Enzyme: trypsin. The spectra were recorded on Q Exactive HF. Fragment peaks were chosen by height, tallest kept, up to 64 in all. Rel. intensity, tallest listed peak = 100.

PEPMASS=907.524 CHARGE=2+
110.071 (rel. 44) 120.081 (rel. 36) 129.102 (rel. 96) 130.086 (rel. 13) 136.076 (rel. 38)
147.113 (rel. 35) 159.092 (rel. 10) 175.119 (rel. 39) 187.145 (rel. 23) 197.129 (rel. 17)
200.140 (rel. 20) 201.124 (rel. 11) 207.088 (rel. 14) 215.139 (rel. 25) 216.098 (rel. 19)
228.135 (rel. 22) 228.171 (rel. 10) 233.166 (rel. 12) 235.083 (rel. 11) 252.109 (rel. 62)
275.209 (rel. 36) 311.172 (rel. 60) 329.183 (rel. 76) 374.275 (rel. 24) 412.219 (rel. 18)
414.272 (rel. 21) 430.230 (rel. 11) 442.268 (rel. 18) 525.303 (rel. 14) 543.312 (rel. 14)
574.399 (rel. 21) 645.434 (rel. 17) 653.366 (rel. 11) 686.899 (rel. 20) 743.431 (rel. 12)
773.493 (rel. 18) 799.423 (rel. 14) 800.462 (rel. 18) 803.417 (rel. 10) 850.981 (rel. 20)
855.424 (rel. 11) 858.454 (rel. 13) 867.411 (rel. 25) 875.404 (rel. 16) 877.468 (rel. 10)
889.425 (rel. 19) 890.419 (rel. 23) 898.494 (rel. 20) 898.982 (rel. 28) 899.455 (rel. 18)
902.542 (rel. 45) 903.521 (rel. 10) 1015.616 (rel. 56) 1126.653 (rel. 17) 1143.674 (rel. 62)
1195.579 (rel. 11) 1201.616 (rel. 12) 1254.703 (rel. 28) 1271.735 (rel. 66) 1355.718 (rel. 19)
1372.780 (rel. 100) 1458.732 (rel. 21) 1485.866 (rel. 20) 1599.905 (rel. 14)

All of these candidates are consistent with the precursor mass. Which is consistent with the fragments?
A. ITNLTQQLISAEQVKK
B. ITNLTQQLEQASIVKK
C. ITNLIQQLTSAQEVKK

B fits best. Tally of matched b and y ions: 19 for A, 22 for B and 13 for C.

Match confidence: 99%
Peak assignments:
y1-H2O	129.102
y1-NH3	130.086
y1	147.113
a2	187.145
b2-H2O	197.129
int. NL-CO	200.140
int. SI	201.124
b2	215.139
int. TN	216.098
int. NL	228.135
int. VK	228.171
y2	275.209
b3-H2O	311.172
b3	329.183
y3	374.275
a4	414.272
int. TNLT	430.230
b4	442.268
b5-H2O	525.303
b5	543.312
y5	574.399
y6	645.434
b6-H2O	653.366
y12²⁺	686.899
y13²⁺	743.431
y7	773.493
b7	799.423
y14²⁺	800.462
y15²⁺	850.981
y8	902.542
y9	1015.616
y10-NH3	1126.653
y10	1143.674
y11-NH3	1254.703
y11	1271.735
y12	1372.780
y13	1485.866
y14	1599.905